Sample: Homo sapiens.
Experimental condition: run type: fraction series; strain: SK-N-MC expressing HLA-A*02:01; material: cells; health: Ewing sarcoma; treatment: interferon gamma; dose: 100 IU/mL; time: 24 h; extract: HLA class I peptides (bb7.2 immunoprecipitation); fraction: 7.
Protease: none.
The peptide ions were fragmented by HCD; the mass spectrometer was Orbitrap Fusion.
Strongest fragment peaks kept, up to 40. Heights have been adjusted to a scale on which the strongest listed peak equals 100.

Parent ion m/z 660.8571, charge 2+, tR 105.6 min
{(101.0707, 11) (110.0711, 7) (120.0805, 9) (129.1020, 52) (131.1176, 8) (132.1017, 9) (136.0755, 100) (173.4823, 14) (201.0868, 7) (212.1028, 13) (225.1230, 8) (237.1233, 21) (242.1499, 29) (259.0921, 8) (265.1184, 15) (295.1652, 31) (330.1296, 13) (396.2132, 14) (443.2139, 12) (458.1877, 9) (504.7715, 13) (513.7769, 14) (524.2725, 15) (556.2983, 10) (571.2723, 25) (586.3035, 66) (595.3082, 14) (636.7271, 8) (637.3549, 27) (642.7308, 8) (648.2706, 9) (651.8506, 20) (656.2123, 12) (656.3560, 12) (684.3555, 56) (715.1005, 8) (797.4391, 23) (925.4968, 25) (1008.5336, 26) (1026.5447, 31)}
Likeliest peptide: IQAEEILQTYL - 0.99
PTMs: none
Formula: C60H97N13O20
Calculated mass: 1319.6973 Da
Precursor mass error: +1.8 ppm
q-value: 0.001
Measured neutral mass: 1319.700 Da
Residues the ladder does not order: I1-Q2
Matched peaks:
{(101.0707, 11) [immonium Q] (110.0711, 7) [?] (120.0805, 9) [?] (129.1020, 52) [?] (131.1176, 8) [?] (132.1017, 9) [y1] (136.0755, 100) [immonium Y] (173.4823, 14) [?] (201.0868, 7) [int AE] (212.1028, 13) [?] (225.1230, 8) [b2-NH3] (237.1233, 21) [int TY-CO] (242.1499, 29) [b2] (259.0921, 8) [int EE] (265.1184, 15) [int TY] (295.1652, 31) [y2] (330.1296, 13) [int AEE] (396.2132, 14) [y3] (443.2139, 12) [int AEEI] (458.1877, 9) [int QAEE] (504.7715, 13) [?] (513.7769, 14) [?] (524.2725, 15) [y4] (556.2983, 10) [?] (571.2723, 25) [b5] (586.3035, 66) [?] (595.3082, 14) [?] (636.7271, 8) [?] (637.3549, 27) [y5] (642.7308, 8) [?] (648.2706, 9) [?] (651.8506, 20) [p-H2O^2] (656.2123, 12) [?] (656.3560, 12) [?] (684.3555, 56) [b6] (715.1005, 8) [?] (797.4391, 23) [b7] (925.4968, 25) [b8] (1008.5336, 26) [y8] (1026.5447, 31) [b9]}